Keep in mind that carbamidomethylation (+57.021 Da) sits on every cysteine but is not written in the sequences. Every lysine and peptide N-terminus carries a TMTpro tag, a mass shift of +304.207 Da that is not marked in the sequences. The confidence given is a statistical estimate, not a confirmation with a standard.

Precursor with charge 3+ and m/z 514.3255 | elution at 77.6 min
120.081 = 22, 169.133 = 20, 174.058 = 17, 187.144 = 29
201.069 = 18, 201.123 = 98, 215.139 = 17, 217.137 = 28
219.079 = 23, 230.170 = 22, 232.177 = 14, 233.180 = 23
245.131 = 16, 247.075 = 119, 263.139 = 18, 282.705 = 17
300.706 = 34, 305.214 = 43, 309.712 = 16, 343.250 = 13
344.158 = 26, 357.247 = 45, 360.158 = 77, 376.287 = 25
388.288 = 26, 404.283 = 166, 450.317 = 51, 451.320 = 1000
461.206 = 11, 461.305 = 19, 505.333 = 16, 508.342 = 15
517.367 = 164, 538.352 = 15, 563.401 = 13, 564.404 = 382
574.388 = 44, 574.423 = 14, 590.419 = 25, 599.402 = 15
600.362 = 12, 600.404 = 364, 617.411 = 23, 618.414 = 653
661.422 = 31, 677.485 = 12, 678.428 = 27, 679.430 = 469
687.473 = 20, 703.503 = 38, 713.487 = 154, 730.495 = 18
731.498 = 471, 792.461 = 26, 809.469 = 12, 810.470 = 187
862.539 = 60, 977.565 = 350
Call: VLTIMDIK (confidence 0.99)
Mass error: -0.6 ppm
Backbone bonds with an ion: 7 of 7
Protein: AP-1 complex subunit gamma-1 (Ap1g1, P22892)
Protein positions: 293-300
Protein's organism: Mus musculus
Termini: one end was not made by the enzyme
Order taken from the database: none
Fragment matches: 187.144 int. LT-CO; 215.139 int. LT; 217.137 int. IM-CO; 219.079 int. MD-CO; 245.131 int. IM; 247.075 int. MD; 282.705 y2 2+; 305.214 intact tag; 360.158 int. IMD; 376.287 a1; 404.283 b1; 451.320 y1; 461.206 int. TIMD; 517.367 b2; 564.404 y2; 590.419 a3; 600.404 b3-H2O; 618.414 b3; 661.422 y3-H2O; 679.430 y3; 703.503 a4; 713.487 b4-H2O; 731.498 b4; 792.461 y4-H2O; 810.470 y4; 862.539 b5; 977.565 b6

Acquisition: Sample organism: Mus musculus. Sample details: extract: streptavidin-enriched biotinylated proteins; fraction: fraction 9. Cleaved with trypsin. Precursors were fragmented using HCD.